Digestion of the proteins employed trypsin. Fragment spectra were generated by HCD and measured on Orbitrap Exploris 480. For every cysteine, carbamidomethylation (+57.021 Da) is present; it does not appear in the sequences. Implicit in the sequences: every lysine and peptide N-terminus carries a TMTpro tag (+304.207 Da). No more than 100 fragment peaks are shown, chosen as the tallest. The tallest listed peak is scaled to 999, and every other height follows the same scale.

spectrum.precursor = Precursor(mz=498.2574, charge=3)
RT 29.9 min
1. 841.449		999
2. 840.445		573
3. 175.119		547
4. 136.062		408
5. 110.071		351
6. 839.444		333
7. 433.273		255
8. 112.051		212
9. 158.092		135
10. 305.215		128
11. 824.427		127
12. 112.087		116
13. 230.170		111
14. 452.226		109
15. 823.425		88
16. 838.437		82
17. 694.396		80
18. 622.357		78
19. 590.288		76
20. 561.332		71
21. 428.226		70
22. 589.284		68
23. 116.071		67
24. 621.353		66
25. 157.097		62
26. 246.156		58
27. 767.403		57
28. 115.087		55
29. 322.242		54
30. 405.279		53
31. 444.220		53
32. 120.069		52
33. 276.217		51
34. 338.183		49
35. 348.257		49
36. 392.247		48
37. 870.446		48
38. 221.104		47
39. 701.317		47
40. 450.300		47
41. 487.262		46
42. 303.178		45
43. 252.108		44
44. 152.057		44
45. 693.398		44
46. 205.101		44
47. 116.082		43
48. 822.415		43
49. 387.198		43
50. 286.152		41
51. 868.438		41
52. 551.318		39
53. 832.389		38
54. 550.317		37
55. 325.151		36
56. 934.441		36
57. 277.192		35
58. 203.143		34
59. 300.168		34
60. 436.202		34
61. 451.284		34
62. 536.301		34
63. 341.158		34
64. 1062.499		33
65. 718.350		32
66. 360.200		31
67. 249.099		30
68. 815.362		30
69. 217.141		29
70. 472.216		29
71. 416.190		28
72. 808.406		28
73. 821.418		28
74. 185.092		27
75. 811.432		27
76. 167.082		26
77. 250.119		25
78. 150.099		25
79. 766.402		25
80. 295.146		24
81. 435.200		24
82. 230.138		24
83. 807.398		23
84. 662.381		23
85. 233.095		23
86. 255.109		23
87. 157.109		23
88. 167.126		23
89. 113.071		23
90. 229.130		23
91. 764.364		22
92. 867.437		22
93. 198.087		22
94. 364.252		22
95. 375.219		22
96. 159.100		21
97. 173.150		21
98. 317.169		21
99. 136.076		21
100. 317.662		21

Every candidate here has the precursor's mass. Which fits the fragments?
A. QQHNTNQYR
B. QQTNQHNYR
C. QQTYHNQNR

B. Matched b and y ions per candidate: 4 for A, 8 for B and 5 for C.

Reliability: 0.99
Fragment ions:
- y1+, 175.119
- y2+, 338.183
- y3+, 452.226
- y4+, 589.284
- y4++, 295.146
- b1+, 433.273
- b2+, 561.332
- b3+, 662.381
- y1-H2O+, 157.109
- y1-NH3+, 158.092
- y3-NH3+, 435.200
- a1+, 405.279
- internal-QTNQ, 472.216
- immonium H, 110.071
- immonium R-NH3, 112.087
- immonium Y, 136.076
- cleaved tag, 305.215